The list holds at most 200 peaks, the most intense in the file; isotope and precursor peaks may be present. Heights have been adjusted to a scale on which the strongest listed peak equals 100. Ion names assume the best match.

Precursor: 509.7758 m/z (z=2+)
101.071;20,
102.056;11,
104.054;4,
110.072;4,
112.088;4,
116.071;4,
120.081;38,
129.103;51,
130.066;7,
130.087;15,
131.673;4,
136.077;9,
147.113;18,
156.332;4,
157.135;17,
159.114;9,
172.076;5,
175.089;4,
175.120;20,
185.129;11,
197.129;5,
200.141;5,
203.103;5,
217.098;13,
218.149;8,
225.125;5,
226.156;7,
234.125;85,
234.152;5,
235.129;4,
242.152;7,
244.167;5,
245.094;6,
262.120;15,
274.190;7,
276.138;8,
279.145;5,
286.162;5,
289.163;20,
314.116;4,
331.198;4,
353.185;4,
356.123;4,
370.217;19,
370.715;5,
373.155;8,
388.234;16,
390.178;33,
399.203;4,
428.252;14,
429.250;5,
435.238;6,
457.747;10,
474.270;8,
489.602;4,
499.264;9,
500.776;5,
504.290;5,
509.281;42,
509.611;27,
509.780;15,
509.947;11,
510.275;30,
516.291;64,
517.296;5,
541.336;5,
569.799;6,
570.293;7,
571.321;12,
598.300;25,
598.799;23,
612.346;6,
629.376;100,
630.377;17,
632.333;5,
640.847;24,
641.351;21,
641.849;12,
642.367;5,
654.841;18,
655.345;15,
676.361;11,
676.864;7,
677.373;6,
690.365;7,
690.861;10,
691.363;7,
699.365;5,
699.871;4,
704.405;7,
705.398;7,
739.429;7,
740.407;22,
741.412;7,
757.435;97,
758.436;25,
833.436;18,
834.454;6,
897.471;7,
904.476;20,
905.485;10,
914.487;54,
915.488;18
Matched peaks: y1 +R at 175.120, y2 +N at 289.163, y3 +V at 388.234, y4 +Q at 516.291, y5 +I at 629.376, y6 +Q at 757.435, b2 +NF at 262.120, b3 +Q at 390.178, y4-NH3 at 499.264, y5-NH3 at 612.346, y6-NH3 at 740.407, b2-NH3 at 245.094, b3-NH3 at 373.155, a2 at 234.125, precursor-H2O 2+ at 500.776, precursor 2+ at 509.780, internal QI at 242.152, internal FQ at 276.138, imm Q at 101.071, imm R-NH3 at 112.088, imm F at 120.081, a2 isotope at 235.129, y4 isotope at 517.296, y5 isotope at 630.377, y6-NH3 isotope at 741.412, y6 isotope at 758.436
Peptide matches:
1. NFQIQVNR	99%
Mods: none; Calculated mass: 1017.5356 Da; Mass error: +1.4 ppm; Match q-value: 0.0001; Taxon: Acididesulfobacillus acetoxydans; Observed mass: 1017.537 Da

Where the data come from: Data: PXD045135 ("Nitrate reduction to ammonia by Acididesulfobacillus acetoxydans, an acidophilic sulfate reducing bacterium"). Species: Acididesulfobacillus acetoxydans. Conditions of this sample: strain: DSM 29876; material: cells; medium: anoxic basal medium with glycerol and yeast extract; time: mid-exponential phase; treatment: sulfate as electron acceptor (20 mM sulfate). Enzyme: trypsin. Instrument = Orbitrap Exploris 480; fragmentation = HCD.